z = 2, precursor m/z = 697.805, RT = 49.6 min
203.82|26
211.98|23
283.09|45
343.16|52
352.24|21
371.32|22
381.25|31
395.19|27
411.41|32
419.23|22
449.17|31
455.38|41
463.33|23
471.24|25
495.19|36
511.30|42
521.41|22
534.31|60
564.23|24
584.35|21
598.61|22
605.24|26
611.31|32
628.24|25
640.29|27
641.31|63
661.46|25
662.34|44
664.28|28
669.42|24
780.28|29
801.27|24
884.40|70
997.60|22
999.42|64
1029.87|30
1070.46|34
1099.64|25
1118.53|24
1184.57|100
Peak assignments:
  511.30 b5
  611.31 y5
  641.31 y12(2+)
  884.40 y8
  999.42 y9
  1070.46 y10
  1184.57 y11
Sequences that fit:
  IPNADGESMM[Oxidation]EGK (low)
  IPNADGESM[Oxidation]MEGK (low)
The site of the modification is ambiguous.

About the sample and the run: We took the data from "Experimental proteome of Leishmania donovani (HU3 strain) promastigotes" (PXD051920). Sample source (organism): Leishmania donovani. Sample conditions: strain: HU3; material: promastigote cells; time: mid-logarithmic growth phase; medium: RPMI with 10% fetal bovine serum and hemin. Proteolysis was carried out with trypsin. What were the spectra measured on? LTQ Orbitrap Velos. MS2 resolution: low (0.5 m/z tolerance).